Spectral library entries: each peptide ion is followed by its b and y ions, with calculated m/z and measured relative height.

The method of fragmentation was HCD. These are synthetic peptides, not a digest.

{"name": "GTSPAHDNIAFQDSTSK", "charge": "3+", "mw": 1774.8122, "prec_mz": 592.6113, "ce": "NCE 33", "mz_array": [147.113,159.076,234.145,276.132,335.193,343.161,406.693,422.225,447.209,537.251,551.257,665.310,681.818,717.336,765.863,780.327,809.379,812.378,883.416,893.411,964.448,1225.570], "intensity_array": [0.16,0.27,0.16,0.09,0.09,0.06,0.11,0.26,0.04,0.50,0.11,0.50,0.20,0.19,0.20,0.33,0.33,1.00,0.55,0.23,0.18,0.07], "annotation": ["y1","b2","y2","b6++","y3","b4","y7++","y4","b9++","y5","b6","y6","y12++","y13++","y14++","b8","y15++","y7","y8","b9","b10","y11"]}

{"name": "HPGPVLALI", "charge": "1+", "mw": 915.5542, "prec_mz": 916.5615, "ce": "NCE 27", "mz_array": [235.119,245.186,292.140,316.223,429.307,488.262,601.346,625.428,672.383,682.450,779.503,785.467], "intensity_array": [0.33,0.04,0.04,0.01,0.05,0.05,0.10,0.13,0.14,0.36,1.00,0.24], "annotation": ["b2","y2","b3","y3","y4","b5","b6","y6","b7","y7","y8","b8"]}

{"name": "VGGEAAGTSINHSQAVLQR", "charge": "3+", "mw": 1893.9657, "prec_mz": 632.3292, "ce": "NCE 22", "mz_array": [157.097,175.119,214.119,343.161,414.198,485.235,542.257,626.841,677.365,705.876,741.395,776.913,869.945,898.456], "intensity_array": [0.12,0.07,0.06,0.18,0.16,0.11,0.06,0.09,0.16,1.00,0.82,0.54,0.36,0.45], "annotation": ["b2","y1","b3","b4","b5","b6","b7","y11++","y12++","y13++","y14++","y15++","y17++","y18++"]}

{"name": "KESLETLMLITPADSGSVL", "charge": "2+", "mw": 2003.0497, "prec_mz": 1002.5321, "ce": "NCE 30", "mz_array": [132.102,231.170,258.145,318.202,345.177,458.261,462.256,523.284,577.283,579.826,587.304,630.349,648.320,678.876,688.351,745.373,771.908,801.435,815.424,846.420,932.476,959.504,1045.560,1158.644,1259.692,1427.781], "intensity_array": [0.03,0.19,0.04,0.02,0.03,0.06,0.05,0.03,0.05,0.02,0.13,0.05,0.02,0.02,0.14,1.00,0.02,0.32,0.04,0.79,0.47,0.04,0.57,0.83,0.53,0.02], "annotation": ["y1","y2","b2","y3","b3","b4","y5","b9++","y6","b10++","b5","b11++","y7","b12++","b6","y8","b14++","b7","b15++","y9","b8","y10","b9","b10","b11","b13"]}

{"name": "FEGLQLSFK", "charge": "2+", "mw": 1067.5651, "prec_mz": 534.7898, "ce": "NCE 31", "mz_array": [147.113,277.118,294.181,334.140,381.213,447.224,494.297,575.282,622.356,735.440,792.461,921.504], "intensity_array": [0.07,0.35,0.09,0.30,0.23,0.05,0.16,0.01,0.14,0.06,1.00,0.24], "annotation": ["y1","b2","y2","b3","y3","b4","y4","b5","y5","y6","y7","y8"]}